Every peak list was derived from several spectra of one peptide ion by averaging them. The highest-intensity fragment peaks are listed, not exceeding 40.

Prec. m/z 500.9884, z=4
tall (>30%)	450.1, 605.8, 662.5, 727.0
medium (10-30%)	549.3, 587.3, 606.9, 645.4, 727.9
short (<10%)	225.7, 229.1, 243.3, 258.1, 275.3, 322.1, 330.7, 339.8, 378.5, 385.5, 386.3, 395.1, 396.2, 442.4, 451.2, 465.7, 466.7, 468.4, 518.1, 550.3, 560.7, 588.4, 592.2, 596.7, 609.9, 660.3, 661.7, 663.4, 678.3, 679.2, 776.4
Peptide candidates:
1) INHEHFM(+15.99)DGILEVQM(+15.99)R [90%]
Modified residues: oxidation on M7 and oxidation on M15
Molecular formula: C85H133N25O27S2
Monoisotopic mass: 1999.9244 Da
Bond coverage: 5 of 15
Organism: Schizosaccharomyces pombe
Stretches of unproven order: I1-I10, M15-R16
Identified fragments: 275.3: y4^2, 322.1: y2, 450.1: y3, 451.2: y3 iso1, 549.3: y4 or b9^2, 605.8: b10^2, 660.3: y5-H2O, 662.5: b11^2, 678.3: y5, 679.2: y5 iso1, 727.0: b12^2, 776.4: b13^2

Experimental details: The biological material was derived from Schizosaccharomyces pombe. Fragmentation was done with CID. Fragment m/z values are accurate only to about 0.5.